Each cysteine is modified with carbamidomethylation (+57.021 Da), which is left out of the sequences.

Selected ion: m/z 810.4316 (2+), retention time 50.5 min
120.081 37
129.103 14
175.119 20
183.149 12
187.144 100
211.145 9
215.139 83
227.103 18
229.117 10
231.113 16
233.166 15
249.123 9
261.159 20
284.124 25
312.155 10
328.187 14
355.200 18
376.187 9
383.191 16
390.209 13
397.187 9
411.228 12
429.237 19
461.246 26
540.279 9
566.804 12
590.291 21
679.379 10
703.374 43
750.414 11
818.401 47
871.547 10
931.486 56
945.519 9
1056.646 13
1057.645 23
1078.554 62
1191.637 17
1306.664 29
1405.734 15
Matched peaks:
175.119  y1
390.209  y4
461.246  y5
590.291  y6
703.374  y7
818.401  y8
931.486  y9
1078.554  y10
1191.637  y11
1306.664  y12
1405.734  y13
215.139  b2
429.237  b4
411.228  b4-H2O
187.144  a2
229.117  int(DL)
233.166  int(LF-CO)
261.159  int(LF)
328.187  int(LVD)
376.187  int(DLF)
120.081  immonium F
Ranking: {"TLVDLFLDLEAGTGR": "90%"}
Mods: none
Precursor mass error: -4.9 ppm
Backbone bonds with an ion: 11 of 14
Protein: 26S proteasome non ATPase regulatory subunit (EmuJ_000736900, A0A068Y5K8)
Location: 88-102
Taxon: Echinococcus multilocularis
Neutral mass: 1618.849 Da
Residues the ladder does not order: T1-L2, G12-G14

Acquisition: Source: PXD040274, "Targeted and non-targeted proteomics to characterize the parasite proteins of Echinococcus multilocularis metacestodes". The sample was obtained from Echinococcus multilocularis. The sample: material: metacestode vesicle tissue; method: nanoLC C18, Q Exactive, data-dependent label-free. The digest was prepared with trypsin. The fragmentation method was HCD.